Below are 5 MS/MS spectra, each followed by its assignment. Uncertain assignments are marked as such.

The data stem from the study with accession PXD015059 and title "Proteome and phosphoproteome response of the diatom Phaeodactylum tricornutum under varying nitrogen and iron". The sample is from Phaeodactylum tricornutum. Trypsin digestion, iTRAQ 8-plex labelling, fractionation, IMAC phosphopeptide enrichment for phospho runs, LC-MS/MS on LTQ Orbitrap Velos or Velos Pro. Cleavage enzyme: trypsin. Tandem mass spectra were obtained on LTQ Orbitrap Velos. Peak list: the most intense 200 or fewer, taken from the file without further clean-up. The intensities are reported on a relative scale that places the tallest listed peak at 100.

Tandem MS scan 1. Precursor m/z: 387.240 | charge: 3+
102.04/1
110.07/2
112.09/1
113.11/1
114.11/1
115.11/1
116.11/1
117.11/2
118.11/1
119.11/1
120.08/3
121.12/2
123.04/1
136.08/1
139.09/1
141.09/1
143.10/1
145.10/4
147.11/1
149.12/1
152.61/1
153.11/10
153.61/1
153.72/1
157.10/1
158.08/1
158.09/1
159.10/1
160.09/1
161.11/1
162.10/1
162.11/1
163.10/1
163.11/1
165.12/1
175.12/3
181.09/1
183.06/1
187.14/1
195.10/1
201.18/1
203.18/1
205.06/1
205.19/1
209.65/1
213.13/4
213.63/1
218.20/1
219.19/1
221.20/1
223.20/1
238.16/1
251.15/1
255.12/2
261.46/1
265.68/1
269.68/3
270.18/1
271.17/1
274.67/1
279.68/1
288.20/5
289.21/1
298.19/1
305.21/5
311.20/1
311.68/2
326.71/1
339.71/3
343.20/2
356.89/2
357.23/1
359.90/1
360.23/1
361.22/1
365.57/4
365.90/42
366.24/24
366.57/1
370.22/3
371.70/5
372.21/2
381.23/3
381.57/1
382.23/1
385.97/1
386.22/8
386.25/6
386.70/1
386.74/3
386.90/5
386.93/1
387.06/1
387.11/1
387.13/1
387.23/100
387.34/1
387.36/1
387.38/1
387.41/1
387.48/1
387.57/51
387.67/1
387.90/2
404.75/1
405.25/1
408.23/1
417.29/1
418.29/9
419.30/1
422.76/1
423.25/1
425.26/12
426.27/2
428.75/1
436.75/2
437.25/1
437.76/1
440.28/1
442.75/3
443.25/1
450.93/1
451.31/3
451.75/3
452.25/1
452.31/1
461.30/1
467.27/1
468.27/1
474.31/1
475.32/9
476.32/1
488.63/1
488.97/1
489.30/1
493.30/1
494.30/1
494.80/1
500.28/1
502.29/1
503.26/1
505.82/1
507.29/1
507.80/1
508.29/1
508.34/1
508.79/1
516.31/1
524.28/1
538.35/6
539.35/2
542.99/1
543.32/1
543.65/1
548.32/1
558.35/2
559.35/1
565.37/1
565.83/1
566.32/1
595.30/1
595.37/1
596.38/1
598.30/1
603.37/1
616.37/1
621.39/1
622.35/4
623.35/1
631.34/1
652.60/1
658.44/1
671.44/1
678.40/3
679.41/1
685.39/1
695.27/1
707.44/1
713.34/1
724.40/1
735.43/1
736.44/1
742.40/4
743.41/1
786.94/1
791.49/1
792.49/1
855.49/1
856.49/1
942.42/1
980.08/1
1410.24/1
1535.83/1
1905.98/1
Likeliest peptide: [iTRAQ8plex]-LGM[Oxidation]IHLR (probable)
Peak labels: immonium H 110.07, immonium R-NH3 112.09, reporter 113.11, reporter 114.11, reporter 115.11, reporter 116.11, reporter 117.11, reporter 118.11, reporter 119.11, reporter 121.12, y1-NH3 158.09, y1 175.12, y3 2+ 213.13, y3 2+ 13C 213.63, y4 2+ 269.68, y4 2+ 13C 270.18, y2-NH3 271.17, y2 288.20, y2 13C 289.21, y5-CH4SO 2+ 311.20, y6-CH4SO 2+ 339.71, y5 2+ 343.20, p-CH4SO 3+ 365.90, p-CH4SO 3+ 13C 366.24, p-CH4SO 3+ 13C2 366.57, y6 2+ 371.70, y6 2+ 13C 372.21, p-H2O 3+ 381.23, p-H2O 3+ 13C 381.57, p 3+ 387.23, y3-NH3 408.23, b1 418.29, b1 13C 419.30, y3 425.26, y3 13C 426.27, b5 2+ 436.75, b5 2+ 13C 437.25, b2 475.32, b2 13C 476.32, b6 2+ 493.30, y4 538.35, y4 13C 539.35, b3-CH4SO 558.35, b3-CH4SO 13C 559.35, b3 622.35, b3 13C 623.35, b4-CH4SO 671.44, y6-CH4SO 678.40, y6-CH4SO 13C 679.41, y5 685.39, a4 707.44, b4 735.43, b4 13C 736.44, y6 742.40, y6 13C 743.41

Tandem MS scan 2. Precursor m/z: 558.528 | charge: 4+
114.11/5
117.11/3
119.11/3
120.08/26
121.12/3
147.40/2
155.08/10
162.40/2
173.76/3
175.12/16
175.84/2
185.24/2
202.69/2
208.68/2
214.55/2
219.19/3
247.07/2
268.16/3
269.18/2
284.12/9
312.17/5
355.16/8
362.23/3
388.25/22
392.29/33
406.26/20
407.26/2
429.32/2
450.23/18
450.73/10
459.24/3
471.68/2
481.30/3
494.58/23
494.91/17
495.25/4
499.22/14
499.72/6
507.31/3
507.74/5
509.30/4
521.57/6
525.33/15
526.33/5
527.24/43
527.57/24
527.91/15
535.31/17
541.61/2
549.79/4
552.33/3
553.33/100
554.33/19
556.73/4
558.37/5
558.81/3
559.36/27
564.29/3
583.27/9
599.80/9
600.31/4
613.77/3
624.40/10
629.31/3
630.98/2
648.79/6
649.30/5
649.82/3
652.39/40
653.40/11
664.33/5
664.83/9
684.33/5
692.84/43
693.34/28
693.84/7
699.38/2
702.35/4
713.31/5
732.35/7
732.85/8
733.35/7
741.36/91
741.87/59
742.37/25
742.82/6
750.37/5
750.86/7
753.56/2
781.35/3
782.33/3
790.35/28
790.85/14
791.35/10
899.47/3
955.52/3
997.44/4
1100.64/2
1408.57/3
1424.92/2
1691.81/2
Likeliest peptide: [iTRAQ8plex]-TFVPGEALDGGRS[Phospho]FTHR (possible); [iTRAQ8plex]-TFVPGEALDGGRSFT[Phospho]HR (unlikely)
These differ only in where the modification sits.
Peak labels under the best match: reporter 114.11, reporter 117.11, reporter 119.11, reporter 121.12, PG internal 155.08, y1 175.12, PGE internal 284.12, y2 312.17, PGEA internal 355.16, b1 406.26, b1 13C 407.26, y8-H3PO4 2+ 450.23, y8-H3PO4 2+ 13C 450.73, y8 2+ 499.22, y8 2+ 13C 499.72, y9-H3PO4 2+ 507.74, a2 525.33, a2 13C 526.33, y14 3+ 527.24, y14 3+ 13C 527.57, y14 3+ 13C2 527.91, b2-H2O 535.31, b2 553.33, b2 13C 554.33, y9 2+ 556.73, y10-H3PO4 2+ 564.29, PGEALD internal 583.27, y11-H3PO4 2+ 599.80, a3 624.40, y5-H3PO4 629.31, y11 2+ 648.79, b3 652.39, b3 13C 653.40, y12-H3PO4 2+ 664.33, y13-H3PO4 2+ 692.84, y13-H3PO4 2+ 13C 693.34, y13-H3PO4 2+ 13C2 693.84, y12 2+ 713.31, y14-H3PO4 2+ 741.36, y14-H3PO4 2+ 13C 741.87, y14-H3PO4 2+ 13C2 742.37, y14-H2O 2+ 781.35, y14 2+ 790.35, y14 2+ 13C 790.85, y14 2+ 13C2 791.35, y8-H3PO4 899.47, y8 997.44

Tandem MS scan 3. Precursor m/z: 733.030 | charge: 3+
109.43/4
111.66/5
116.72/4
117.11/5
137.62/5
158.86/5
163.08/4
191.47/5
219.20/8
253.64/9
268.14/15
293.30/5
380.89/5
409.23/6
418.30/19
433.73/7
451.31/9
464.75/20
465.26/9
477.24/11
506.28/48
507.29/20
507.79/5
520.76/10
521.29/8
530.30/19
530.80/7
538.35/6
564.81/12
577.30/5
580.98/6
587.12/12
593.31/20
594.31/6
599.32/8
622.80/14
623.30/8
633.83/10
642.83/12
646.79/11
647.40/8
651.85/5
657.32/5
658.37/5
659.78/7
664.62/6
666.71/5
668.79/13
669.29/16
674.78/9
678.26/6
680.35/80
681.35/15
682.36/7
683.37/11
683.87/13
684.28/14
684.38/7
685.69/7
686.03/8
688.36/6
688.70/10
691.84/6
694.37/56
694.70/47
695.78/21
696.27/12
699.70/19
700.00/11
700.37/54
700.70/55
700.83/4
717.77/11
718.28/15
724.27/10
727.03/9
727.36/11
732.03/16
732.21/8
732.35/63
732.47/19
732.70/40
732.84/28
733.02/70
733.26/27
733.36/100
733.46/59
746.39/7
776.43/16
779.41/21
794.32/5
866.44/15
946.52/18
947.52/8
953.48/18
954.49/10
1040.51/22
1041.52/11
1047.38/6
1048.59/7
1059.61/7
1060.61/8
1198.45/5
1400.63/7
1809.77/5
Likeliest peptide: [iTRAQ8plex]-LGTAETS[Phospho]LSSSVSSPPHR (likely); [iTRAQ8plex]-LGTAET[Phospho]SLSSSVSSPPHR (unlikely)
These differ only in where the modification sits.
Peak labels under the best match: reporter 117.11, y4 2+ 253.64, y3 409.23, b1 418.30, y8 2+ 433.73, y9 2+ 477.24, y4 506.28, y10 2+ 520.76, y11 2+ 577.30, y5 593.31, b4 647.40, y6 680.35, y6 13C 681.35, p-H3PO4 3+ 700.37, p-H3PO4 3+ 13C 700.70, p-H2O 3+ 727.03, p-H2O 3+ 13C 727.36, p 3+ 733.02, p 3+ 13C 733.36, b5 776.43, y7 779.41, y8 866.44, b7-H3PO4 946.52, b7-H3PO4 13C 947.52, y9 953.48, y10 1040.51, y10 13C 1041.52, b8-H3PO4 1059.61, b8-H3PO4 13C 1060.61, b11-H2O 1400.63

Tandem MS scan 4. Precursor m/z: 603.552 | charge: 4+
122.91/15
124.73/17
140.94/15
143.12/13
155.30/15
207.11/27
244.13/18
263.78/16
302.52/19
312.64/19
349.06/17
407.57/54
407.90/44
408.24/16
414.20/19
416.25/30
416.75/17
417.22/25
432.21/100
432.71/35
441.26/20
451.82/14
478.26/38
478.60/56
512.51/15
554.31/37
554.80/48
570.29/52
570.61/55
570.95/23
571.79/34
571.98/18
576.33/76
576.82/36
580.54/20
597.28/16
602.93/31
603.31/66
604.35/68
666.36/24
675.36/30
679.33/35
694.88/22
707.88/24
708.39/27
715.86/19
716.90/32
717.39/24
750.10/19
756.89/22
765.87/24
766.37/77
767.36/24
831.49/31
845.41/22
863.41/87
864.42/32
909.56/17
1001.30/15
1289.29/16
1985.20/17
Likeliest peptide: [iTRAQ8plex]-TRTPAPPGS[Phospho]PTTPSSSSTAAR (probable)
Peak labels: y5-H2O 2+ 244.13, b5 2+ 416.25, b5 2+ 13C 416.75, y9 2+ 432.21, y9 2+ 13C 432.71, b9-H3PO4 2+ 576.33, b9-H3PO4 2+ 13C 576.82, b11-H3PO4 2+ 675.36, y7 679.33, b11-NH3 2+ 715.86, b12-H2O 2+ 765.87, y8 766.37, y8 13C 767.36, b5 831.49, y9-H2O 845.41, y9 863.41, y9 13C 864.42

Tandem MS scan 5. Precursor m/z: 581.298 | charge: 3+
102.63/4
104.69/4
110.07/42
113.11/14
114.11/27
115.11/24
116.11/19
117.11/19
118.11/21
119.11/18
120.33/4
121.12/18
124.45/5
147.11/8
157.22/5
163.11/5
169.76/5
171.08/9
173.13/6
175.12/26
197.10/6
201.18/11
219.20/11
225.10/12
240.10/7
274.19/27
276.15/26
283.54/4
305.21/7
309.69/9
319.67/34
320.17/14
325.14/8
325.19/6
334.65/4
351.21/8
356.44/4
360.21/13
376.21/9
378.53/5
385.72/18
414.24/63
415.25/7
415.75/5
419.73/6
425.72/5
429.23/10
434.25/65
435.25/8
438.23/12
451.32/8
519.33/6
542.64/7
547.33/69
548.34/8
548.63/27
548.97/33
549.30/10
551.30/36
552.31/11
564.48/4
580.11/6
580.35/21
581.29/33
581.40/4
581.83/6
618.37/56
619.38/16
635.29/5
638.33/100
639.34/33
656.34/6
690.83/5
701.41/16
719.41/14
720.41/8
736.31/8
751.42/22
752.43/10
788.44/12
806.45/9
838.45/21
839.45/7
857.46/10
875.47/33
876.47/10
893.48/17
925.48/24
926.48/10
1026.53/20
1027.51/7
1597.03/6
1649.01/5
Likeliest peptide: [iTRAQ8plex]-ELATSSISHAS[Phospho]VR (confident)
Peak labels: immonium H 110.07, reporter 113.11, reporter 114.11, reporter 115.11, reporter 116.11, reporter 117.11, reporter 118.11, reporter 119.11, reporter 121.12, y1 175.12, SH internal 225.10, y2 274.19, y5-H3PO4 2+ 276.15, y6-H3PO4 2+ 319.67, y6-H3PO4 2+ 13C 320.17, y5 2+ 325.14, y7-H3PO4 2+ 376.21, y4-H3PO4 414.24, y8-H3PO4 2+ 419.73, b1 434.25, b1 13C 435.25, b2 547.33, p-H3PO4 3+ 548.63, p-H3PO4 3+ 13C 548.97, y5-H3PO4 551.30, y5-H3PO4 13C 552.31, p 3+ 581.29, b3 618.37, b3 13C 619.38, y6-H3PO4 638.33, y6-H3PO4 13C 639.34, b4-H2O 701.41, b4 719.41, b4 13C 720.41, y6 736.31, y7-H3PO4 751.42, b5-H2O 788.44, b5 806.45, y8-H3PO4 838.45, b6-H2O 875.47, b6-H2O 13C 876.47, b6 893.48, y9-H3PO4 925.48, y9-H3PO4 13C 926.48, y10-H3PO4 1026.53